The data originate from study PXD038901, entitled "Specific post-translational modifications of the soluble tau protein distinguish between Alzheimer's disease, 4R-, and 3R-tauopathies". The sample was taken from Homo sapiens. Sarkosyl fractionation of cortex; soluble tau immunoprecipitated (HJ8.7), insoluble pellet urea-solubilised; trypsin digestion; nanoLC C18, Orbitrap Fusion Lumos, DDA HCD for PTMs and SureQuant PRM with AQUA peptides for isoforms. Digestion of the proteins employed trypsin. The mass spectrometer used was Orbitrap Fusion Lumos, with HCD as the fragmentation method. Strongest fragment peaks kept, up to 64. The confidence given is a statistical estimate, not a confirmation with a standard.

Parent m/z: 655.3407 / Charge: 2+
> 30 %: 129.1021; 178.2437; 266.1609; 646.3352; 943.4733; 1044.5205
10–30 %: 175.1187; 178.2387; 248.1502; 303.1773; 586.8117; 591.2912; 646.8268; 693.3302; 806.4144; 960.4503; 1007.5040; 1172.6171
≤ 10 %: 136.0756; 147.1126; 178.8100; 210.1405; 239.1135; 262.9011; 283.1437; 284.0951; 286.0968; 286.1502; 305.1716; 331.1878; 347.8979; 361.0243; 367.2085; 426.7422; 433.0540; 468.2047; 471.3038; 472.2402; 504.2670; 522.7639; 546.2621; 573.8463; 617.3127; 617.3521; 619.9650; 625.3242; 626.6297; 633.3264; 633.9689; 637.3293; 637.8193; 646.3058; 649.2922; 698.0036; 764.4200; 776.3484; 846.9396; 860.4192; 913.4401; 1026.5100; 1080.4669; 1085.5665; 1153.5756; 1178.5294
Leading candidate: HKTHIFGADGAR
Match probability: 99%
Modifications: none
Monoisotopic mass: 1308.6687 Da
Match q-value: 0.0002
Organism: Homo sapiens
Observed mass: 1308.667 Da
Residues whose order the peaks leave open: G7-D9, G10-A11
Fragment ions:
- y1, 175.1187
- TH internal, 239.1135
- b2-H2O, 248.1502
- b2, 266.1609
- y3-NH3, 286.1502
- y3, 303.1773
- b3, 367.2085
- y9(2+), 472.2402
- b4, 504.2670
- y10(2+), 522.7639
- y6, 546.2621
- y11(2+), 586.8117
- b5, 617.3521
- prec-H2O(2+), 646.3352
- prec-NH3(2+), 646.8268
- y7, 693.3302
- b6, 764.4200
- y8, 806.4144
- y9, 943.4733
- b9, 1007.5040
- y10-H2O, 1026.5100
- y10, 1044.5205
- y11, 1172.6171